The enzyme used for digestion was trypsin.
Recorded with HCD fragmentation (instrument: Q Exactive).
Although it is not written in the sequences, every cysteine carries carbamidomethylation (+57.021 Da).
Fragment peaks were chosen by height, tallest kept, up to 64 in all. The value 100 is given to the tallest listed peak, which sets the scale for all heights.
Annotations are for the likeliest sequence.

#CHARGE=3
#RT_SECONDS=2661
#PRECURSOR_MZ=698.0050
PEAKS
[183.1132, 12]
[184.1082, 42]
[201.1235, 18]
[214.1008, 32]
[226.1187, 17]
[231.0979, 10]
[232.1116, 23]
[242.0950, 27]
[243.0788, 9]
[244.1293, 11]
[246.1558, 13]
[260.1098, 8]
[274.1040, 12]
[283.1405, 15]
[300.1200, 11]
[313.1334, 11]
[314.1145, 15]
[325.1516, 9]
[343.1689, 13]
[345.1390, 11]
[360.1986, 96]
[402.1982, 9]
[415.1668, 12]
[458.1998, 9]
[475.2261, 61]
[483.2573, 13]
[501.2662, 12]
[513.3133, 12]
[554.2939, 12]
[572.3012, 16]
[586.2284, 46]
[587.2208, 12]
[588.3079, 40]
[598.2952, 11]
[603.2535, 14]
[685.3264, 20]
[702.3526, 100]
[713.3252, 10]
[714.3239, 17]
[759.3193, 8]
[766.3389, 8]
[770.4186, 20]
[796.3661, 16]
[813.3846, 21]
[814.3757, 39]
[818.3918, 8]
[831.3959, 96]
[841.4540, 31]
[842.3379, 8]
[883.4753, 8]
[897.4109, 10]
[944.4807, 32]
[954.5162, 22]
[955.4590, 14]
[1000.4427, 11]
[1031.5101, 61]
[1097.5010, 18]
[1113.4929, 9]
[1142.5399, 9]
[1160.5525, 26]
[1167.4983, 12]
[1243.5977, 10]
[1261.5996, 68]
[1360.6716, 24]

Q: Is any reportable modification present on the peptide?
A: No.

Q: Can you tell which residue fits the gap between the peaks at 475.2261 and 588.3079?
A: Gap: 113.0818 | Match: leucine or isoleucine (L/I) | Residue mass: 113.0841

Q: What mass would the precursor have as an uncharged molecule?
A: 2090.993 Da = 3 × (m/z − 1.00728).

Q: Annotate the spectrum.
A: 246.16 y2, 360.20 y3, 475.23 y4, 588.31 y5, 702.35 y6, 944.48 y8, 1031.51 y9, 1160.55 y10, 1360.67 y12, 260.11 b2, 831.40 b8, 1261.60 b12, 343.17 y3-NH3, 458.20 y4-NH3, 685.33 y6-NH3, 1142.54 y10-H2O, 242.10 b2-H2O, 243.08 b2-NH3, 313.13 b3-H2O, 314.11 b3-NH3, 415.17 b4-NH3, 586.23 b6-H2O, 714.32 b7-H2O, 813.38 b8-H2O, 814.38 b8-NH3, 1243.60 b12-H2O, 232.11 a2, 183.11 VT-H2O internal, 201.12 VT internal, 231.10 TE internal, 244.13 DK internal, 345.14 ATGD internal, 402.20 TGDK internal

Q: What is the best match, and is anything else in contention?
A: QMATGDKVTESLENLDNAR
How sure: 0.99
Could also be: -
Likely interfering peptide: ASDPALAAADAVAPR (2+), giving 274.10 b3, 513.31 y5, 770.42 y8, 841.45 y9